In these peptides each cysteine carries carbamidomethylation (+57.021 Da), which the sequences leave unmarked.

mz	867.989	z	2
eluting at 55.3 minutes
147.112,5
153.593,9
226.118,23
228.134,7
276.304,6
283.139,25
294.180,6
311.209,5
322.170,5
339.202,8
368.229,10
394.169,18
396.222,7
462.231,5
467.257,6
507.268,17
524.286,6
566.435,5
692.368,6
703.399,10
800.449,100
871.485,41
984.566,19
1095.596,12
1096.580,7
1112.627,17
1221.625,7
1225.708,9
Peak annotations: 147.112 y1; 507.268 y5; 703.399 y7; 800.449 y8; 871.485 y9; 984.566 y10; 1112.627 y11; 1225.708 y12; 228.134 b2; 1095.596 y11-NH3; 226.118 internal-PQ; 283.139 internal-QGP; 294.180 internal-PPV; 339.202 internal-PQI; 396.222 internal-GPQI; 467.257 internal-PQIQ
Rank 1: VQGPQIQIAPPVTSATK
Certainty: 99%
Other possibilities: -
Formula: C77H131N21O24
Monoisotopic mass: 1733.9676 Da
Backbone bonds with an ion: 9 of 16
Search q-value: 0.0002
Neutral mass: 1733.963 Da
Stretches of unproven order: V1-Q2, G3-Q5, P11-V12, T13-T16

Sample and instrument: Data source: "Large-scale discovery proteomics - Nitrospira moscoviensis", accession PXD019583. organism=Nitrospira moscoviensis. The sample: run type: fraction series; strain: M-1; genome: NZ_CP011801.1; material: cells; medium: NOB mineral salts medium with nitrite; setting: membrane bioreactor, steady state; extract: soluble protein fraction, high pH reversed-phase fractionated; fraction: high pH fraction 7. Proteins were subjected to digestion with trypsin. Data acquired on Q Exactive.